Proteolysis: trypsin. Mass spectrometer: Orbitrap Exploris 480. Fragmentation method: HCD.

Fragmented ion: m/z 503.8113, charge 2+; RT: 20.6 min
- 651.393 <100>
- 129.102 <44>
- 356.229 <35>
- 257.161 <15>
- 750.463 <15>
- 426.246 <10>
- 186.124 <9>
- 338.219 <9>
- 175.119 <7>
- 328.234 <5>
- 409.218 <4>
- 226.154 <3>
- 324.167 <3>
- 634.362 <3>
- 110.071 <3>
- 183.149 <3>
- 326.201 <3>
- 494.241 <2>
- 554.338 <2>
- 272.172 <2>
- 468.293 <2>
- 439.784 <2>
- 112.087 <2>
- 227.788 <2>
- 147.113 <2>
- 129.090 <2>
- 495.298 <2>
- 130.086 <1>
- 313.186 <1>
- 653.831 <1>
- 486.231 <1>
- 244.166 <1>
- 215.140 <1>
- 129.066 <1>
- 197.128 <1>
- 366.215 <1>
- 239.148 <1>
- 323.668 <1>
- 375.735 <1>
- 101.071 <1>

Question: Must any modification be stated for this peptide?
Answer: No, there is none to report.

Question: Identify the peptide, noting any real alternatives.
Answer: AGKVPKPGPR (99%)

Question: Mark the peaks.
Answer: 651.393 is y6 | 356.229 is b4 | 257.161 is b3 | 750.463 is y7 | 426.246 is y4 | 186.124 is GK internal | 338.219 is b4-H2O | 175.119 is y1 | 328.234 is a4 | 409.218 is y4-NH3 | 226.154 is PK internal | 634.362 is y6-NH3 | 326.201 is y6++ | 554.338 is y5 | 272.172 is y2 | 468.293 is y9++ | 439.784 is y8++ | 112.087 is R-NH3 immonium | 495.298 is precursor-NH3++ | 129.066 is b2 | 197.128 is VP internal | 239.148 is b3-H2O | 375.735 is y7++ | 101.071 is a2

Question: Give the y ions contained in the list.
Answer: y1, y2, y4, y5, y6, y7, y8 and y9.